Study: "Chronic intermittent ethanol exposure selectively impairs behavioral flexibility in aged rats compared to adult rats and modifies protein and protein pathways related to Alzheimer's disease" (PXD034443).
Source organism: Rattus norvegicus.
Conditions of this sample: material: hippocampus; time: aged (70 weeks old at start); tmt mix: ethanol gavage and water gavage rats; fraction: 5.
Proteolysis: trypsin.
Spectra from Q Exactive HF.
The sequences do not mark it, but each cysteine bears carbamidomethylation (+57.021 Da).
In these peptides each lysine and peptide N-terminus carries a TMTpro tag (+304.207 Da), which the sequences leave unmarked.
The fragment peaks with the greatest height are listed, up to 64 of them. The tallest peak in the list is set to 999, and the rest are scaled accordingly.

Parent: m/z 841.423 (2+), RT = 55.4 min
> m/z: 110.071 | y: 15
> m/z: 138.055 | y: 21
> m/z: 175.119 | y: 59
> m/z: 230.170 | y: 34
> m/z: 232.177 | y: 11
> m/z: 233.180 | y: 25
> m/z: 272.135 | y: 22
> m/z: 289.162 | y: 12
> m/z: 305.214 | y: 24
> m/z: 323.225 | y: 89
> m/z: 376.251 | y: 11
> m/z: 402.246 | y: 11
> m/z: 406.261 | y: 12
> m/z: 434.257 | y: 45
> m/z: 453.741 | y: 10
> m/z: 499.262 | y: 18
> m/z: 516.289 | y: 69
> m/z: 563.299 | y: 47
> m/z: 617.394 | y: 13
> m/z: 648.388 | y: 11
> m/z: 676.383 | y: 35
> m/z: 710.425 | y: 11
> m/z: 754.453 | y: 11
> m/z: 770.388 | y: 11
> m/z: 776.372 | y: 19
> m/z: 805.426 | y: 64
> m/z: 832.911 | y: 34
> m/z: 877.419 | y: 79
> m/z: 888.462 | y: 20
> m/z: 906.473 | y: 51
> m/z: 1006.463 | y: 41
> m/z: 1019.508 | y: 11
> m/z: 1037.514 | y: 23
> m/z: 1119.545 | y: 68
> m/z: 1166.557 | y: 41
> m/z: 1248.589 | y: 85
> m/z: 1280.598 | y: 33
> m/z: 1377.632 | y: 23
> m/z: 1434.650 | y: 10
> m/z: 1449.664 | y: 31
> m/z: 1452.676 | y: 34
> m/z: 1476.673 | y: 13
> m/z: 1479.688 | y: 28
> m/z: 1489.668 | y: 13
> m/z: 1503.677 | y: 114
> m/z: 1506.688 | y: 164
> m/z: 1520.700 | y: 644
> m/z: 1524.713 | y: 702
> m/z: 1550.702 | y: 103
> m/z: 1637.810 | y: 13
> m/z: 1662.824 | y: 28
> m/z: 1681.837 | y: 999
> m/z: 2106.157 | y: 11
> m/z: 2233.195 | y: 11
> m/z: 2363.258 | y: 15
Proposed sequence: EEIETMENLNR 0.99
PTMs: only the fixed ones
Molecular formula: C63[13C]7H117N17[15N]2O26S
Monoisotopic mass: 1680.8313 Da
Explained intensity: 47%
Protein: Adenylate cyclase type 2 (Adcy2, P26769)
Protein positions: 842-852
Protein's organism: Rattus norvegicus
Ions assigned: {"y1+": 175.119, "y2-NH3+": 272.135, "y2+": 289.162, "tag ion": 305.214, "y3+": 402.246, "a1+": 406.261, "b1+": 434.257, "y4-NH3+": 499.262, "y4+": 516.289, "b2+": 563.299, "a3+": 648.388, "b3+": 676.383, "y6+": 776.372, "b4+": 805.426, "precursor-NH3++": 832.911, "y7+": 877.419, "b5-H2O+": 888.462, "b5+": 906.473, "y8+": 1006.463, "b6-H2O+": 1019.508, "b6+": 1037.514, "y9+": 1119.545, "b7+": 1166.557, "y10+": 1248.589, "b8+": 1280.598, "precursor+": 1681.837}